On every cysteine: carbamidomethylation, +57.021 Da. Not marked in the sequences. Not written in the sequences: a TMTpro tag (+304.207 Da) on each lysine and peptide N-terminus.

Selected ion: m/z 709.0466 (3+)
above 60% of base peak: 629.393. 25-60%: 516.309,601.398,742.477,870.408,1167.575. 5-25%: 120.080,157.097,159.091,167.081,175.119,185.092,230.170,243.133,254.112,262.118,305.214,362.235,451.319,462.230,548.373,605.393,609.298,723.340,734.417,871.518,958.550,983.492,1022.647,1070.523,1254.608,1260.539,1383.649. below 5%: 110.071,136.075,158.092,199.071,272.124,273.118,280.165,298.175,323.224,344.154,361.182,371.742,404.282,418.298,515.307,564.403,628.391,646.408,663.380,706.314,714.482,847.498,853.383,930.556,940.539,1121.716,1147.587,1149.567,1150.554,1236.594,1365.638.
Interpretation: GPGLLESPSIFNFTADR
Match confidence: 99%
Next best: none
Elemental formula: C90[13C]7H150N22[15N]2O29
Error: +0.2 ppm
Backbone bonds with an ion: 14 of 16
Protein: La-related protein 4B (Larp4b, Q6A0A2)
Measured neutral mass: 2124.118 Da
Order not fixed by the main ion series: P2-G3, A15-D16
Assignments: immonium F = 120.080, int. SP-CO = 157.097, y1-NH3 = 158.092, int. SP-H2O = 167.081, y1 = 175.119, int. SP = 185.092, int. LE = 243.133, int. SPS-H2O = 254.112, int. FN = 262.118, int. SPS = 272.124, y2-NH3 = 273.118, int. PSI-H2O = 280.165, int. PSI = 298.175, whole tag = 305.214, y3-NH3 = 344.154, y3 = 361.182, b1 = 362.235, y4 = 462.230, b3 = 516.309, a4 = 601.398, y5 = 609.298, b4 = 629.393, y6-NH3 = 706.314, a5 = 714.482, y6 = 723.340, b5 = 742.477, y7-NH3 = 853.383, y7 = 870.408, b6 = 871.518, a7 = 930.556, b7-H2O = 940.539, b7 = 958.550, y8 = 983.492, y9 = 1070.523, y10-H2O = 1149.567, y10-NH3 = 1150.554, y10 = 1167.575, y11-H2O = 1236.594, y11 = 1254.608, y12-H2O = 1365.638, y12 = 1383.649
Looks chimeric with: VMAGALEGDLFIGPK (3+, m/z 709.41): y1 = 451.319, y2 = 548.373, y3 = 605.393, b4 = 663.380, b5 = 734.417, b6 = 847.498

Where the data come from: The sample was prepared from Mus musculus. Conditions of this sample: material: chondrocytes; extract: total protein (unenriched); fraction: 11. The digest was prepared with trypsin. The experiment used Orbitrap Fusion Lumos as its mass spectrometer.